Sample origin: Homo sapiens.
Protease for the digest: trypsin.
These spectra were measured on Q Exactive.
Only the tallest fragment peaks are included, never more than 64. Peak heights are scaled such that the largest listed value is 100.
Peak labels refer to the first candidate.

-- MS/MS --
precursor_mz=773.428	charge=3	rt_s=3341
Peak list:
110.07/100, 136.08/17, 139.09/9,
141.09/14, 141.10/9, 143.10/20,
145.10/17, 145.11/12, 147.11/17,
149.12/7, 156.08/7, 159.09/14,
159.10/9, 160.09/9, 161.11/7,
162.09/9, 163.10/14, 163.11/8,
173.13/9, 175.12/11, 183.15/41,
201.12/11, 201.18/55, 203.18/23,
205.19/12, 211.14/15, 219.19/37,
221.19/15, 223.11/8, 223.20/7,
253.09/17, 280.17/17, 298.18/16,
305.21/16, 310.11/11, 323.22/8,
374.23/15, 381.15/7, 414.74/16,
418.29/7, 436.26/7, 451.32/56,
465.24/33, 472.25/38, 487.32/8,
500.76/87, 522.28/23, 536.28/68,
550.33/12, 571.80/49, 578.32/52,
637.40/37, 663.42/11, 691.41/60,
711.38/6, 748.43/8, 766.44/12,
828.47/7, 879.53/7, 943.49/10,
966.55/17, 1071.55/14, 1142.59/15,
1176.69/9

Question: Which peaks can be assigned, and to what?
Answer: {"451.32": "y(1)+", "637.40": "y(2)+", "766.44": "y(3)+", "879.53": "y(4)+", "966.55": "y(5)+", "1176.69": "y(7)+", "465.24": "b(1)+", "578.32": "b(2)+", "691.41": "b(3)+", "828.47": "b(4)+", "414.74": "b(4)++", "943.49": "b(5)+", "472.25": "b(5)++", "500.76": "b(6)++", "1071.55": "b(7)+", "536.28": "b(7)++", "1142.59": "b(8)+", "571.80": "b(8)++", "711.38": "b(11)-H2O++", "550.33": "a(2)+", "173.13": "internal-IS-CO", "183.15": "internal-PI-CO", "201.12": "internal-IS", "211.14": "internal-PI", "253.09": "internal-HD", "280.17": "internal-PIS-H2O", "298.18": "internal-PIS", "310.11": "internal-HDG", "381.15": "internal-HDGA", "110.07": "imm H", "159.09": "imm W", "305.21": "cleaved tag"}

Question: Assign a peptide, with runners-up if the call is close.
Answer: [+304.2054]-C[+57.0215]LIHDGAAPISLEWK[+304.2054] - confident, 99%